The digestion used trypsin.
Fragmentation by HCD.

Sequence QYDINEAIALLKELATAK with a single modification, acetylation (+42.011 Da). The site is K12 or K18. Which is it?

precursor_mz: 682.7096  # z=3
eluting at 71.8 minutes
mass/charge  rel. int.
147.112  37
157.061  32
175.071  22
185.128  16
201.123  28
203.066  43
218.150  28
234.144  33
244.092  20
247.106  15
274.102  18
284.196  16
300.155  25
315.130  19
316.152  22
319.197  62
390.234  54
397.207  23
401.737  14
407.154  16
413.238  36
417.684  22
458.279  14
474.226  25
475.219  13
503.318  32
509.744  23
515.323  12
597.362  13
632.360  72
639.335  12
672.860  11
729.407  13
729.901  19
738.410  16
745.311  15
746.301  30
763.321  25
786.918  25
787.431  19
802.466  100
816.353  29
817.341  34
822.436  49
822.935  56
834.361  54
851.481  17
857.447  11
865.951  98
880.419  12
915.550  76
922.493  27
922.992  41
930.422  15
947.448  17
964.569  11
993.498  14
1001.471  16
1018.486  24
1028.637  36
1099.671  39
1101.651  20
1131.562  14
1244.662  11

Ion evidence (y3 at 319.197, y4 at 390.234 and y6 at 632.360) fits K12, not K18. The site is K12, that is, QYDINEAIALLK(ac)ELATAK.

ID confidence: fairly high, 90%
Annotated peaks:
147.112,y1
185.128,internal AI
201.123,y2-NH3
218.150,y2
244.092,internal NE
284.196,internal LK(ac)
300.155,internal K(ac)E
315.130,internal NEA
319.197,y3
390.234,y4
401.737,y7++
407.154,b3
413.238,internal LK(ac)E
458.279,y8++
503.318,y5
632.360,y6
745.311,b6-H2O
746.301,b6-NH3
763.321,b6
802.466,y7
816.353,b7-H2O
817.341,b7-NH3
834.361,b7
915.550,y8
930.422,b8-NH3
947.448,b8
1018.486,b9
1028.637,y9
1099.671,y10
1131.562,b10
1244.662,b11